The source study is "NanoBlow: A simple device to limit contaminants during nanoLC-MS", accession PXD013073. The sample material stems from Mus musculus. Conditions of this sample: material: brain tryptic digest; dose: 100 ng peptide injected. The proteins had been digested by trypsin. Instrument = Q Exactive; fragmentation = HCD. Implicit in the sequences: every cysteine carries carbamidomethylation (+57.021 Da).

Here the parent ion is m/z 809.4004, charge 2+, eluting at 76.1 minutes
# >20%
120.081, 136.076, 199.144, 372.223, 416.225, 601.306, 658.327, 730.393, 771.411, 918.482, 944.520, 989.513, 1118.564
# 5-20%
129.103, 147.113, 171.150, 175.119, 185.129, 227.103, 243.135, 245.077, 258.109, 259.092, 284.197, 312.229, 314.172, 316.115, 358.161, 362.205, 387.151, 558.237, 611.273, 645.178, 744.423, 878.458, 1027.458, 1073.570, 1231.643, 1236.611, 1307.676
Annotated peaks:
120.08: imm. F
175.12: y1
243.14: internal-EL
245.08: internal-DE
258.11: b3
314.17: internal-LEA
316.12: internal-ADE
358.16: internal-DEL
387.15: b4
416.23: y4
601.31: y7
611.27: b6-18
658.33: y8
771.41: y9
918.48: y10
989.51: y11
1118.56: y12
1231.64: y13
Leading candidate: AADELEAFLGGGAPGSR - 0.99
Bonds covered: 10 of 16
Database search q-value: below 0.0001
Protein's organism: Mus musculus
Observed mass: 1616.786 Da